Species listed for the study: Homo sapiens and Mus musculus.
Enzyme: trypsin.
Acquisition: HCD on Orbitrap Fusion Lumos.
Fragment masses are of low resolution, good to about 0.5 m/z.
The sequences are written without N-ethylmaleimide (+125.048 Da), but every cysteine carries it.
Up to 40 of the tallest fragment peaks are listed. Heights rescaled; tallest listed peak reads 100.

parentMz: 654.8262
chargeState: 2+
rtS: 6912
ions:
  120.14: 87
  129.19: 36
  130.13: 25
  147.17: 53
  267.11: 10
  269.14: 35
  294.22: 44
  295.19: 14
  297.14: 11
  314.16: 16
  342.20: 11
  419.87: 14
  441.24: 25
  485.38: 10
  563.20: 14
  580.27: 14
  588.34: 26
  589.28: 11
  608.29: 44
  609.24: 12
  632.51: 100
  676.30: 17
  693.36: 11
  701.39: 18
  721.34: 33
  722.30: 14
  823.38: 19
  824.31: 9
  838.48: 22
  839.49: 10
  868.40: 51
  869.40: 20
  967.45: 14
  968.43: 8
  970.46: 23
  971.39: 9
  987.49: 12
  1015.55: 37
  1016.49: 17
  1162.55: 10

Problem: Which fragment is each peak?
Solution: 120.14 is immonium F, 129.19 is y1-H2O+, 147.17 is y1+, 294.22 is y2+, 314.16 is a2+, 342.20 is b2+, 419.87 is y6++, 441.24 is y3+, 580.27 is a4+, 588.34 is y4+, 589.28 is y4+ isotope, 608.29 is b4+, 609.24 is b4+ isotope, 693.36 is a5+, 701.39 is y5+, 721.34 is b5+, 722.30 is b5+ isotope, 838.48 is y6+, 839.49 is y6+ isotope, 868.40 is b6+, 869.40 is b6+ isotope, 967.45 is y7+, 968.43 is y7+ isotope, 987.49 is a7+, 1015.55 is b7+, 1016.49 is b7+ isotope, 1162.55 is b8+

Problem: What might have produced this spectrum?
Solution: {"CLEHLFFFK": "99%"}

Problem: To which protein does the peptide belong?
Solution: Retinoic acid receptor RXR-beta (RXRB, P28702, Homo sapiens), residues 503 to 511; number of other genes with the same peptide: 5.

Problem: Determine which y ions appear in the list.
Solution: y1, y2, y3, y4, y5, y6 and y7.